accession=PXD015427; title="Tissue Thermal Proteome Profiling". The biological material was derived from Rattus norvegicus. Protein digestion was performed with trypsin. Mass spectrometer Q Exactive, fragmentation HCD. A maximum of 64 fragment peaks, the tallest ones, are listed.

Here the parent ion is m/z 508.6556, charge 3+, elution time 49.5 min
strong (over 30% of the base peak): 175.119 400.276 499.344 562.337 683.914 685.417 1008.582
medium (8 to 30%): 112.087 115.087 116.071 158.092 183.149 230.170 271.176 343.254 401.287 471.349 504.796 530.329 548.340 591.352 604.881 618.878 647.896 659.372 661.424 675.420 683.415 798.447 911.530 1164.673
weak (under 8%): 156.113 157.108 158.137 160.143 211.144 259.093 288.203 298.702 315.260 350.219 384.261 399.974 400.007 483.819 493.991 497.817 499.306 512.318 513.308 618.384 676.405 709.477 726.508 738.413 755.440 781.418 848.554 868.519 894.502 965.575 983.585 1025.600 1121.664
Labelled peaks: 112.087 (Imm-R-NH3), 157.108 (y1-H2O), 158.092 (y1-NH3), 175.119 (y1), 183.149 (int(PI-CO)), 211.144 (int(PI)), 230.170 (whole tag), 259.093 (int(EE)), 271.176 (y2-NH3), 288.203 (y2), 315.260 (a1), 343.254 (b1), 384.261 (y3-NH3), 400.276 (b2), 401.287 (y3), 471.349 (a3), 497.817 (b7^2+), 499.344 (b3), 504.796 (y8-NH3^2+), 512.318 (y4-H2O), 513.308 (y8^2+), 530.329 (y4), 562.337 (b8^2+), 591.352 (y10^2+), 618.878 (b9^2+), 659.372 (y5), 675.420 (b10^2+), 709.477 (b5), 738.413 (int(PIREEL)), 798.447 (y6-NH3), 848.554 (b6-NH3), 911.530 (y7-NH3), 1008.582 (y8-NH3), 1164.673 (y10-NH3)
Shortlist:
#1 (tmt)-LGVPIREELLR | almost certain
PTMs: a TMT 6/10/11-plex tag on the N-terminus
Chemical formula: C66[13C]4H123N18[15N]O18
Monoisotopic mass: 1522.9398 Da
Error: +3.4 ppm
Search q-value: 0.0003
Protein: Na(+)/H(+) exchange regulatory cofactor NHE-RF1 (Nherf1, Q9JJ19)
Protein positions: 102-112
Taxon: Rattus norvegicus
Measured neutral mass: 1522.945 Da